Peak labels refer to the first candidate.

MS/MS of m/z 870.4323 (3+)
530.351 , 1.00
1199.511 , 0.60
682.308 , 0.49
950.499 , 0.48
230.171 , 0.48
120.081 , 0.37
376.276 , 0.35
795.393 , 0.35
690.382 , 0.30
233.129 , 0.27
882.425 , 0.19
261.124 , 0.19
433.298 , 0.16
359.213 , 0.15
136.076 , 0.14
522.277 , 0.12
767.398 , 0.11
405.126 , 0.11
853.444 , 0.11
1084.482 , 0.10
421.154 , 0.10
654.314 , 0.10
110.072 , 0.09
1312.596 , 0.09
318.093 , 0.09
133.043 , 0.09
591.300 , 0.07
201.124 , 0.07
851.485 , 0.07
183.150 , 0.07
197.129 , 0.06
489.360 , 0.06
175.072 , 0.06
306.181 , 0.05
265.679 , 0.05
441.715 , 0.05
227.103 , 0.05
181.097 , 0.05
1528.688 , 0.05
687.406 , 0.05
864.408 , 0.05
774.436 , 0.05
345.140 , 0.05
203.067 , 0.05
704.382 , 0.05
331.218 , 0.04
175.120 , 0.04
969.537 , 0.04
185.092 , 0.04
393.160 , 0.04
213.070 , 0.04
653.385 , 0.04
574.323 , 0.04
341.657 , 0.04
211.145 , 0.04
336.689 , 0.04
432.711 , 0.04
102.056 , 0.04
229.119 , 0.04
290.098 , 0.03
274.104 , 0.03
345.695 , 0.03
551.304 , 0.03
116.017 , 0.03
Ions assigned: 102.056 imm(E), 120.081 imm(F), 133.043 imm(C(cam)), 136.076 imm(Y), 175.072 internal-SS, 183.150 internal-LP-CO, 201.124 internal-IS, 203.067 internal-SD, 211.145 internal-LP, 229.119 internal-DL, 230.171 intact tag, 233.129 internal-PY-CO, 261.124 internal-PY, 265.679 y(3)++, 290.098 internal-SSD, 318.093 internal-SDD, 331.218 a(1), 345.695 y(4)++, 359.213 b(1), 376.276 y(1), 405.126 internal-SSDD, 421.154 internal-PYC(+57.02), 433.298 y(2), 522.277 b(2), 530.351 y(3), 654.314 a(3), 682.308 b(3), 690.382 y(4), 767.398 a(4), 795.393 b(4), 853.444 y(5), 882.425 b(5), 950.499 y(6), 1084.482 b(7), 1199.511 b(8), 1312.596 b(9), 1528.688 b(11)-H2O
Leading candidate: (+229.16)-EYC(+57.02)ISSDDLFSLPYC(+57.02)PGK(+229.16) (confidence 0.99)
Modified residues: a TMT 6/10/11-plex tag on the N-terminus, carbamidomethylation on C3, carbamidomethylation on C15 and a TMT 6/10/11-plex tag on K18
Calculated mass: 2608.2595 Da
Bonds covered: 14 of 17
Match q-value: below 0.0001
Source protein: Thioredoxin reductase 1, cytoplasmic (Txnrd1, Q9JMH6)
Location: 289-306
Species: Mus musculus
Order not fixed by the main ion series: S6-D7, F10-L12

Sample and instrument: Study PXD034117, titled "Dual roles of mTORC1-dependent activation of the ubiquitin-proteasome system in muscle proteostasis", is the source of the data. Sample: Mus musculus. The sample: material: skeletal muscle. The proteins had been digested by trypsin. Instrument for these spectra: Q Exactive HF.